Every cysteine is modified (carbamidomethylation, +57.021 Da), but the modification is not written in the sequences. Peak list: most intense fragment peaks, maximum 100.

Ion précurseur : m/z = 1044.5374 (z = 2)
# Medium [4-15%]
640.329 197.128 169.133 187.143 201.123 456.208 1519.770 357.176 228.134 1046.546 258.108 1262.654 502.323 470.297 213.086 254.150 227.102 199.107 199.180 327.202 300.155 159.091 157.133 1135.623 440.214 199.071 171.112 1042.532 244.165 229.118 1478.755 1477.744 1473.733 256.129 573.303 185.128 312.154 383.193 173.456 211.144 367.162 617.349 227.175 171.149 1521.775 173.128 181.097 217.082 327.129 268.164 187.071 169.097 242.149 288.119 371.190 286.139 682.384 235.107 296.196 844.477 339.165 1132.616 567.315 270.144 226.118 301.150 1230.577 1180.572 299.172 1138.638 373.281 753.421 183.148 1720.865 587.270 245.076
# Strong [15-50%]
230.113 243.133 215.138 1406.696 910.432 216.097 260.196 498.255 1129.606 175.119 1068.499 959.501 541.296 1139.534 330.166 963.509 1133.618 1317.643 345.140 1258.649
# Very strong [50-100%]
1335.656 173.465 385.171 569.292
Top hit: AIPTGEIAPVAGTPMDFTTAK
Match probability: 90%
Molecular formula: C93H150N22O30S
Monoisotopic mass: 2087.0609 Da
Error: -0.3 ppm
Matched intensity: 37%
Bonds covered: 8 of 20
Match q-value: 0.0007
Observed mass: 2087.060 Da
Peak annotations: 567.315 = y5; 910.432 = y8; 1068.499 = y10; 1139.534 = y11; 1335.656 = y13; 1406.696 = y14; 1519.770 = y15; 185.128 = b2; 569.292 = b6; 682.384 = b7; 753.421 = b8; 1521.775 = b16; 201.123 = y2-NH3; 1317.643 = y13-H2O; 157.133 = a2; 541.296 = a6; 228.134 = int VAG; 230.113 = int AGT; 256.129 = int PTG; 268.164 = int APV; 288.119 = int TGE; 300.155 = int GEI; 371.190 = int GEIA; 385.171 = int PTGE; 498.255 = int PTGEI

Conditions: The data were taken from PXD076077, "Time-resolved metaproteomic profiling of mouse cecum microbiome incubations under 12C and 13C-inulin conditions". Enzyme: trypsin. Instrument: Orbitrap Fusion; fragmentation: HCD.